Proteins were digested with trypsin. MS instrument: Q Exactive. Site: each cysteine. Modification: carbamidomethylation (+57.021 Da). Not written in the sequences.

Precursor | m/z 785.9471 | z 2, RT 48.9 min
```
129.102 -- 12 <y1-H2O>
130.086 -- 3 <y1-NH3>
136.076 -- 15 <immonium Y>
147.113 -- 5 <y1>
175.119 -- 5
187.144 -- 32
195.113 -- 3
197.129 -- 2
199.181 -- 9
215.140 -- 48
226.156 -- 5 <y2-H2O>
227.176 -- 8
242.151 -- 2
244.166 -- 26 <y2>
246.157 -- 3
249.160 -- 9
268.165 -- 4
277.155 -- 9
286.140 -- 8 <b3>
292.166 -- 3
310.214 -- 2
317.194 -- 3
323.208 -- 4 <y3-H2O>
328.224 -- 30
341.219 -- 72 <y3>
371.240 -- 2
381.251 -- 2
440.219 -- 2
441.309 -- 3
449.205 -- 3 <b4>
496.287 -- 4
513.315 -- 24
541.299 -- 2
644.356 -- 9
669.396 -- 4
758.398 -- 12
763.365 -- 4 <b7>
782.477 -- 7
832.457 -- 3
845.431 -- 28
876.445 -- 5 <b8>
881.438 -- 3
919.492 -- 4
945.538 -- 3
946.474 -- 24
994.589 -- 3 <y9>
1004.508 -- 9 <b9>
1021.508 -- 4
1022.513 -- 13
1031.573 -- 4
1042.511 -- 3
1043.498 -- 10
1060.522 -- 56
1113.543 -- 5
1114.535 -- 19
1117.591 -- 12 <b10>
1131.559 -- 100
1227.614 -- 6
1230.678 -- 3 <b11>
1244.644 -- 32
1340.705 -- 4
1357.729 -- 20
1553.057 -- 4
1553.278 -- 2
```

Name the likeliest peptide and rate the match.
GDIYKGELQLIPPK
Confidence: secure
Another precursor seems to contribute: TILIANTSNMPVAAR (2+), giving y1 175.119, b2 215.140, y2 246.157, y3 317.194, b3 328.224, b4 441.309, y5 513.315, y6 644.356, y7 758.398, y8 845.431, y9 946.474, y10 1060.522, y11 1131.559, y12 1244.644, y13 1357.729